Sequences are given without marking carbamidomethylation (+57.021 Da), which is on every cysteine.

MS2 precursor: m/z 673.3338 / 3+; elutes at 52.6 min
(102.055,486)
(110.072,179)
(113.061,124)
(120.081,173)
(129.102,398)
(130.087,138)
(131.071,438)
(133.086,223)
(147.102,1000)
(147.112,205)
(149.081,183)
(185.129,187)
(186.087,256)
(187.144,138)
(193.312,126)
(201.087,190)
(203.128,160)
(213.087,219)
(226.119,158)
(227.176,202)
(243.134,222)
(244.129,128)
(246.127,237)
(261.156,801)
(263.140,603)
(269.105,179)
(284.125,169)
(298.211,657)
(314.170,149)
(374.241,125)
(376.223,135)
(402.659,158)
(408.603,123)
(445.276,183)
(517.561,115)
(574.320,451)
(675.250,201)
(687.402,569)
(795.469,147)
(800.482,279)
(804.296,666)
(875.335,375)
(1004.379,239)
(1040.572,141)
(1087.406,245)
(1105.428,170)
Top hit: HMGSFDEAETLLLEALNK [99%]
PTMs: none
Theoretical neutral mass: 2016.9826 Da
Error: -1.5 ppm
Share of listed intensity explained: 58%
Backbone bonds with an ion: 13 of 17
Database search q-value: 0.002
Protein match: Coatomer subunit epsilon-1 (COPE1, Q9MAX6)
Protein positions: 213-230
Order taken from the database: H1-M2, G3-D6
Annotation: 147.112: y1, 261.156: y2, 374.241: y3, 445.276: y4, 574.320: y5, 687.402: y6, 800.482: y7, 269.105: b2, 675.250: b6, 804.296: b7, 402.659: b7 2+, 875.335: b8, 1004.379: b9, 1105.428: b10, 129.102: y1-H2O, 130.087: y1-NH3, 244.129: y2-NH3, 1087.406: b10-H2O, 185.129: int. AL, 201.087: int. EA, 227.176: int. LL, 243.134: int. LE, 314.170: int. LEA, 102.055: E immonium, 110.072: H immonium, 120.081: F immonium

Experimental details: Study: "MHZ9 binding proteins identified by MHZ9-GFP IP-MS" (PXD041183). The sample material stems from Oryza sativa. Protease used: trypsin. Mass spectrometer: Q Exactive.